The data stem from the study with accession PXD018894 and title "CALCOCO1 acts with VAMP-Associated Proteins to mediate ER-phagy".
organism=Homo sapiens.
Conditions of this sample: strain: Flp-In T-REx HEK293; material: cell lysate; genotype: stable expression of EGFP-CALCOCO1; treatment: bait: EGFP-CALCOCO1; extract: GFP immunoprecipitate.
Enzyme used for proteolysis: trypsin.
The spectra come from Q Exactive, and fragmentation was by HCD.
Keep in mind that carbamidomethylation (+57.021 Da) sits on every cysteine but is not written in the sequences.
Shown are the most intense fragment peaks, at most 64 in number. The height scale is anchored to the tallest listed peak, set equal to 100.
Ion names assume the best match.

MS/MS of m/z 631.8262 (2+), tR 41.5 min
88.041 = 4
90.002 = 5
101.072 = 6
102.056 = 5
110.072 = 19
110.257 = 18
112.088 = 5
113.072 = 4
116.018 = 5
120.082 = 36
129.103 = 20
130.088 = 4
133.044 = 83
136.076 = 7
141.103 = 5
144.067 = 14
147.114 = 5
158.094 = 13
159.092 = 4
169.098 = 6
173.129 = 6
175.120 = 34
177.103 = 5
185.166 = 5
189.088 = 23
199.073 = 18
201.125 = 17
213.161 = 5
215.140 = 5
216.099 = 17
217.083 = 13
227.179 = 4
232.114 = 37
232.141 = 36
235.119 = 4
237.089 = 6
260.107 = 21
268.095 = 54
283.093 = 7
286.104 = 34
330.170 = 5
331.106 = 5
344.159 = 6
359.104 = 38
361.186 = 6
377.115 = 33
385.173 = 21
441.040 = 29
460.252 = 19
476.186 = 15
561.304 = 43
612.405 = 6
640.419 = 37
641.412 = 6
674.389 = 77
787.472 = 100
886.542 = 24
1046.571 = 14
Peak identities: 175.12 -> y(1) +R; 232.14 -> y(2) +G; 361.19 -> y(3) +E; 460.25 -> y(4) +V; 561.30 -> y(5) +T; 674.39 -> y(6) +L; 787.47 -> y(7) +I; 886.54 -> y(8) +V; 1046.57 -> y(9) +C; 217.08 -> b(2) +DT; 377.12 -> b(3) +C; 476.19 -> b(4) +V; 158.09 -> y(1)-NH3; 344.16 -> y(3)-NH3; 199.07 -> b(2)-H2O; 359.10 -> b(3)-H2O; 88.04 -> a(1); 189.09 -> a(2); 173.13 -> internal-TV-CO; 185.17 -> internal-VI-CO; 201.13 -> internal-TV; 213.16 -> internal-VI; 215.14 -> internal-LT; 227.18 -> internal-IL; 232.11 -> internal-CV-CO; 260.11 -> internal-CV; 330.17 -> internal-TVE; 102.06 -> immonium E; 112.09 -> immonium R-NH3; 133.04 -> immonium C(cam)
Hits:
1. DTCVILTVEGR 0.99
Formula: C52H91N15O19S | Calculated mass: 1261.6336 Da | Precursor mass error: +3.3 ppm | Intensity explained: 65% | Backbone bonds with an ion: 9 of 10 | Species: Homo sapiens | Measured neutral mass: 1261.638 Da | Residues whose order the peaks leave open: D1-T2